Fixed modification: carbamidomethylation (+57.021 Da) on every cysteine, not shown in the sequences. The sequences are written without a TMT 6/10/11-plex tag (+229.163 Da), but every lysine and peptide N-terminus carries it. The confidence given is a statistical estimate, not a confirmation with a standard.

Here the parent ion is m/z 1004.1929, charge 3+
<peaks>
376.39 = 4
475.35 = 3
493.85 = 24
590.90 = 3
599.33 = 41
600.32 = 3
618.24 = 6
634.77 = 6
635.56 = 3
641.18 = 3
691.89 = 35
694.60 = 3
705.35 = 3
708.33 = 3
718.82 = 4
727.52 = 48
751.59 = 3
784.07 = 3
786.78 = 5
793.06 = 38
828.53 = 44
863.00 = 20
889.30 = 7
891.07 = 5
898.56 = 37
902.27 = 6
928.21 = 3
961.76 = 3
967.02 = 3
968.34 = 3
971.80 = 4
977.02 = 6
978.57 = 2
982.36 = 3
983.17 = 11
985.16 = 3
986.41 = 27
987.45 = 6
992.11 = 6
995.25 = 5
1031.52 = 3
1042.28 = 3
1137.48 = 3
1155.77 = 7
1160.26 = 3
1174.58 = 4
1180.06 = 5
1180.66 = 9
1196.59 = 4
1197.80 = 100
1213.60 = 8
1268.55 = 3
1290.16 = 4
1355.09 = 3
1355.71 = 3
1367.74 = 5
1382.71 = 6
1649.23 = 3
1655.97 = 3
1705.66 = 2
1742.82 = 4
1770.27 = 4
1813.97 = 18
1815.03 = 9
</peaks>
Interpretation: QEIQEGQINIAMASAPNPPSSGAGGK (probable)
Monoisotopic mass: 3009.5595 Da
Matched intensity: 78%
Taxon: Mus musculus
Precursor neutral mass: 3009.557 Da
Fragment annotation: 376.39: y1 | 493.85: y9^2+ | 599.33: y11^2+ | 618.24: y5 | 634.77: y12^2+ | 691.89: b10^2+ | 705.35: y6 | 727.52: b11^2+ | 793.06: b12^2+ | 828.53: b13^2+ | 863.00: b14-H2O^2+ or y17-NH3^2+ | 889.30: y8 | 898.56: b15-H2O^2+ | 985.16: y19^2+ | 986.41: y9 | 987.45: y9 isotope | 1137.48: b8-H2O | 1155.77: b8 | 1180.66: y11-NH3 | 1197.80: y11 | 1268.55: y12 | 1355.71: y13 | 1382.71: b10 | 1655.97: b13 | 1742.82: b14 | 1813.97: b15 | 1815.03: b15 isotope

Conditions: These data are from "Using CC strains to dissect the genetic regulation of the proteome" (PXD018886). This sample is of Mus musculus origin. Liver lysed in urea/EPPS, reduced, alkylated, Lys-C/trypsin digested, TMT11plex labelled with pooled reference channel, basic pH reversed-phase fractionation (12 of 24 fractions), nanoLC on Accucore C18, Orbitrap Fusion Lumos SPS-MS3. Recorded for this sample: material: liver; strain: Collaborative Cross inbred strains (mixed); mixed: 10 Collaborative Cross mice of both sexes plus pooled reference channel. The proteins had been digested by trypsin. Spectra from Orbitrap Fusion Lumos, fragmentation method CID. Fragment masses are of low resolution, good to about 0.5 m/z.